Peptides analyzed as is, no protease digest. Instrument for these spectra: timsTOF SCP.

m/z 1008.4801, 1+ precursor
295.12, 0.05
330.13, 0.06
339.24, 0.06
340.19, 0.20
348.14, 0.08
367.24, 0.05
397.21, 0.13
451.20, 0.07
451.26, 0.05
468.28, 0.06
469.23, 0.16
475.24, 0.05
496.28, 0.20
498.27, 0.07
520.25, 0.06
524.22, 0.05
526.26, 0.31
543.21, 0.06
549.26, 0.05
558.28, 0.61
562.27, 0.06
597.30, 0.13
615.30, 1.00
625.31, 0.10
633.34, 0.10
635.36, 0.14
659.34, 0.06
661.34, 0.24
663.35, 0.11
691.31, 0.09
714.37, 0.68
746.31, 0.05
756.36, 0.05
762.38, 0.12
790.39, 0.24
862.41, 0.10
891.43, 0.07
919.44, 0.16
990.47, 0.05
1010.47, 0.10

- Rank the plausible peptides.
  YMVGPIEEA (confidence 0.99)

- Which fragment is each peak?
  295.12	b2
330.13	y3-H2O
340.19	internal PIE
348.14	y3
367.24	internal VGPI
397.21	internal GPIE
451.20	b4
469.23	internal PIEE
558.28	y5
597.30	y6-H2O
615.30	y6
633.34	a6
661.34	b6
714.37	y7
762.38	a7
790.39	b7
891.43	a8
919.44	b8
990.47	prec-H2O

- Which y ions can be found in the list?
  y3, y5, y6 and y7.

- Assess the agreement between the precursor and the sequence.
  With a calculated m/z of 1008.4707, the error comes to +9.4 ppm.

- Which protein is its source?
  ATP synthase F(1) complex subunit beta, mitochondrial (ATP5F1B, P06576), residues 508 to 516.